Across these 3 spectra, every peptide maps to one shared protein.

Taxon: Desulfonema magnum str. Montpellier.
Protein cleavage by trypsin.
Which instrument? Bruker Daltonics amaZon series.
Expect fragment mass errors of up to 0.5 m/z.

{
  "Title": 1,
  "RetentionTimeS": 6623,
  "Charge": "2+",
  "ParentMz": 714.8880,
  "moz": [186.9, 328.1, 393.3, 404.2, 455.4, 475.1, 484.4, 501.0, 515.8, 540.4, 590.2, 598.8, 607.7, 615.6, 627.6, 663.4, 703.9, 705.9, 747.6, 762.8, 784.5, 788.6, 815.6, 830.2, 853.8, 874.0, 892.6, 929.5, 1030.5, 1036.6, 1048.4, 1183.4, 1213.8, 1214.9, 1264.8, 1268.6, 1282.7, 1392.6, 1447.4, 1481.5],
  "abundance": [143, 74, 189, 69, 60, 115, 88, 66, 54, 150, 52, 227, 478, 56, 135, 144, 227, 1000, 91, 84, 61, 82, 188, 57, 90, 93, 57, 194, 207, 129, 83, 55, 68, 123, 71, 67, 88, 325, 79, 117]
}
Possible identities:
1) TILATNTSSFFVK: 99%
Fragment ions: 705.9 parent-H2O(2+), 607.7 y11(2+), 1030.5 y9, 929.5 y8, 393.3 y3, 815.6 y7, 540.4 y4, 627.6 y5, 1036.6 b10, 1214.9 y11, 1282.7 b12, 328.1 b3, 1264.8 b12-H2O, 784.5 b8-H2O, 515.8 y9(2+)

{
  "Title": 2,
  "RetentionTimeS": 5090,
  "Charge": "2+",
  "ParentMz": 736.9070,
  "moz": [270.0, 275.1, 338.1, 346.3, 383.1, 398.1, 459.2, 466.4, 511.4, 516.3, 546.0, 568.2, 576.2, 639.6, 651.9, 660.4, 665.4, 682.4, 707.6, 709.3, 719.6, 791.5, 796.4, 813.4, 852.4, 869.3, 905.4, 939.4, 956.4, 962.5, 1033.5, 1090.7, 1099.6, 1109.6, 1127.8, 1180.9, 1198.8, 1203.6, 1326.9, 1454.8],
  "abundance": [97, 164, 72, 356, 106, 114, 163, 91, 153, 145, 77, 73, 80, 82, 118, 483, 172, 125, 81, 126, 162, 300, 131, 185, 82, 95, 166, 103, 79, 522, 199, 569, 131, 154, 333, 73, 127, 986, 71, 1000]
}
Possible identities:
1) IGVIGAGNMGSGIAQK: 99%
Fragment ions: 1203.6 y13, 1090.7 y12, 962.5 y10, 660.4 y7, 346.3 y3, 1127.8 b13, 791.5 y8, 1033.5 y11, 813.4 b9, 665.4 b8-NH3, 905.4 y9, 275.1 y2, 459.2 y4, 1109.6 b13-H2O, 511.4 b6, 516.3 y5, 1099.6 a13, 796.4 b9-NH3, 1198.8 b14, 682.4 b8, 651.9 y14(2+), 383.1 b4, 939.4 b11-H2O, 270.0 b3, 852.4 b10-H2O, 546.0 y12(2+), 1180.9 b14-H2O, 568.2 b7, 1326.9 b15

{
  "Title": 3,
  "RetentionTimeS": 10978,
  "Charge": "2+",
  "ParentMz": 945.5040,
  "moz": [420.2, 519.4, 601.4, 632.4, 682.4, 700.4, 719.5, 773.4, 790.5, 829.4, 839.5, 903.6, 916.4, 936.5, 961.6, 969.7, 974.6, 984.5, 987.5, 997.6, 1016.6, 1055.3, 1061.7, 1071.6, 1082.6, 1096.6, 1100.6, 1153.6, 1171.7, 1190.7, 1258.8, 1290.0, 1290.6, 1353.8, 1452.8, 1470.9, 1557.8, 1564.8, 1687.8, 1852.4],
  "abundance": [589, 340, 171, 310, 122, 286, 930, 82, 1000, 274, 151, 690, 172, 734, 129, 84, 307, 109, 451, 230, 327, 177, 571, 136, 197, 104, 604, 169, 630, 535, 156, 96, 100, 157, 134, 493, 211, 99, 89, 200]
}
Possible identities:
1) LVDASDVESAIASLVSEGK: 99%
Fragment ions: 790.5 y8, 719.5 y7, 936.5 parent-H2O(2+), 903.6 y9, 1171.7 b12, 1100.6 b11, 420.2 y4, 1061.7 y11, 1190.7 y12, 1470.9 b15, 987.5 b10, 519.4 y5, 632.4 y6, 974.6 y10, 700.4 b7, 829.4 b8, 1557.8 b16, 1082.6 b11-H2O, 916.4 b9, 601.4 b6, 1153.6 b12-H2O, 1353.8 b14-H2O, 1258.8 b13, 839.5 y17(2+), 1452.8 b15-H2O, 682.4 b7-H2O, 1290.0 y13

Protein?
enoyl-CoA hydratase (dnm_055620, A0A975BPW0).

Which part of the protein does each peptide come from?
IGVIGAGNMGSGIAQK (7-22), TILATNTSSFFVK (113-125), LVDASDVESAIASLVSEGK (552-570).

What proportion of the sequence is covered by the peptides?
covered=48; length=679 residues; coverage=7%